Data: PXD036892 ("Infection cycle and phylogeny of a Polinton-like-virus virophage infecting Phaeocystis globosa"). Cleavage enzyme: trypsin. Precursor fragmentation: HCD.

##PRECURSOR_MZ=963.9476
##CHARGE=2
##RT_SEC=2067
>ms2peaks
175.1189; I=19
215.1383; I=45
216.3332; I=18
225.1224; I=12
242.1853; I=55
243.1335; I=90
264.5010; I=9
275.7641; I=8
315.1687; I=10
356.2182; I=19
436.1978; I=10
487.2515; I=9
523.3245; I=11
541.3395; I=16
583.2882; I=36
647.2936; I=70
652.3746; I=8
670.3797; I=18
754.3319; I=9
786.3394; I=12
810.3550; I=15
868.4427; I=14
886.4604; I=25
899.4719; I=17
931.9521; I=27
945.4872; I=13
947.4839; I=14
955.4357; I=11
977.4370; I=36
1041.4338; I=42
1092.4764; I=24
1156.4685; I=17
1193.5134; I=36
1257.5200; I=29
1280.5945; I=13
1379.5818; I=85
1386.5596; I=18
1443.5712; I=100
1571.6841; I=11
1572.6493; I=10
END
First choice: ELLKGETDGSSYPNGGM[Oxidation]R
Estimated probability: 99%
Calculated mass: 1925.8789 Da
Mass error: +0.9 ppm
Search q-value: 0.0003
Measured neutral mass: 1925.881 Da
Order not fixed by the main ion series: E1-L2, G9-S11, P13-N14, G15-M17
Ion assignments: [(175.12, "y1"), (215.14, "a2"), (225.12, "b2-H2O"), (242.19, "internal-LK"), (243.13, "b2"), (315.17, "internal-KGE"), (356.22, "b3"), (436.20, "y4"), (523.32, "b5-H2O"), (541.34, "b5"), (647.29, "y6"), (652.37, "b6-H2O"), (670.38, "b6"), (786.34, "y15^2+"), (810.36, "y7"), (868.44, "b8-H2O"), (886.46, "b8"), (931.95, "parent-CH4SO^2+"), (955.44, "parent-NH3^2+"), (1041.43, "y10"), (1092.48, "y11-CH4SO"), (1156.47, "y11"), (1193.51, "y12-CH4SO"), (1257.52, "y12"), (1280.59, "b12"), (1379.58, "y14-CH4SO"), (1386.56, "y13"), (1443.57, "y14"), (1571.68, "y15")]